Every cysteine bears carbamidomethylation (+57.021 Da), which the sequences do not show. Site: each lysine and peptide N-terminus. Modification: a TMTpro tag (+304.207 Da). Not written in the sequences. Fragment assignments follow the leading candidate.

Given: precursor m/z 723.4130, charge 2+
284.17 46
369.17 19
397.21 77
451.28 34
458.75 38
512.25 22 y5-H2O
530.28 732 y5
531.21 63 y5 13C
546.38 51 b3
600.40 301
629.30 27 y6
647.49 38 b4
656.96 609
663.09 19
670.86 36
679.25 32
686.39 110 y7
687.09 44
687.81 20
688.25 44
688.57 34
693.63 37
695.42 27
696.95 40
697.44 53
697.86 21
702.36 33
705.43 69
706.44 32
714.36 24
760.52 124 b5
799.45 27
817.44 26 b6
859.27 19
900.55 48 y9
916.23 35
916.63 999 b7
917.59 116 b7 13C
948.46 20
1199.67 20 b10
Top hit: AAVTLGVPDALD [0.99]
PTMs: only the fixed ones | Chemical formula: C58[13C]7H109N13[15N]2O21 | Theoretical neutral mass: 1444.8098 Da | Error: +1.1 ppm | Explained intensity: 57% | Backbone bonds with an ion: 6 of 11 | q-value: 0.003 | Order not fixed by the main ion series: A1-V3, P8-A10, L11-D12

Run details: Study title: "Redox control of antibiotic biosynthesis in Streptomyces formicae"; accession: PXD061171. The sample analysed here came from Streptomyces formicae. Conditions of this sample: material: whole-cell biomass; medium: SFM agar; time: 5 days growth. Digest: trypsin. Data were collected with CID fragmentation on Orbitrap Eclipse. Low-resolution MS/MS; allow 0.5 m/z on fragment masses.